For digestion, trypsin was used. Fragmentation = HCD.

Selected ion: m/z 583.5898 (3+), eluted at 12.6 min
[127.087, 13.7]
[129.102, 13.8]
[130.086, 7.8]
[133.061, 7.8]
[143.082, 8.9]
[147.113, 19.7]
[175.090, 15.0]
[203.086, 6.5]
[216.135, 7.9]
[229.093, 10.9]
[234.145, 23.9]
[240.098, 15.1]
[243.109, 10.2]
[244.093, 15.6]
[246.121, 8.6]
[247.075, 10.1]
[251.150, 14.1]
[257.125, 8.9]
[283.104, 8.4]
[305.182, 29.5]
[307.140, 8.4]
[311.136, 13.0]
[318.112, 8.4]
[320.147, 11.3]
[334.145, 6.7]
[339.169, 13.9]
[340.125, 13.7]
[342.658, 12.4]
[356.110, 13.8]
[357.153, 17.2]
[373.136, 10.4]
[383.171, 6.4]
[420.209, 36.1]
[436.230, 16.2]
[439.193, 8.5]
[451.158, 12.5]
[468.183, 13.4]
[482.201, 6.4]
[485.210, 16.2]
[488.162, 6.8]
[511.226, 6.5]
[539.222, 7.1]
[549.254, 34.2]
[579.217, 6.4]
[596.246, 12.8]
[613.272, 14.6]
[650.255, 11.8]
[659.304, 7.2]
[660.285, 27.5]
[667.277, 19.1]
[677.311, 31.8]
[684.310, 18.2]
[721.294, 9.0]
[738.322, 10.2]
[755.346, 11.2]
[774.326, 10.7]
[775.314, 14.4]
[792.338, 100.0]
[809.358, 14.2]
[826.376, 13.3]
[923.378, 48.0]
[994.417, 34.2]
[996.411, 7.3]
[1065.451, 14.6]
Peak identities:
147.113  y(1) +K
234.145  y(2) +S
305.182  y(3) +A
420.209  y(4) +D
549.254  y(5) +E
677.311  y(6) +Q
792.338  y(7) +D
923.378  y(8) +M
994.417  y(9) +A
1065.451  y(10) +A
229.093  b(3) +GGN
357.153  b(4) +Q
485.210  b(5) +Q
613.272  b(6) +Q
684.310  b(7) +A
755.346  b(8) +A
826.376  b(9) +A
129.102  y(1)-H2O
130.086  y(1)-NH3
216.135  y(2)-H2O
659.304  y(6)-H2O
660.285  y(6)-NH3
774.326  y(7)-H2O
775.314  y(7)-NH3
340.125  b(4)-NH3
468.183  b(5)-NH3
596.246  b(6)-NH3
667.277  b(7)-NH3
738.322  b(8)-NH3
809.358  b(9)-NH3
143.082  int. AA
175.090  int. AM-CO
203.086  int. AM
243.109  int. NQ
244.093  int. DQ
247.075  int. MD
257.125  int. QQ
318.112  int. AMD
373.136  int. DQE
488.162  int. DQED
Best hit: GGNQQQAAAMDQEDASK (0.99)
Elemental formula: C67H109N23O30S
Precursor mass error: +2.5 ppm
Bond coverage: 14 of 16
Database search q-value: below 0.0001
Residues the ladder does not order: G1-N3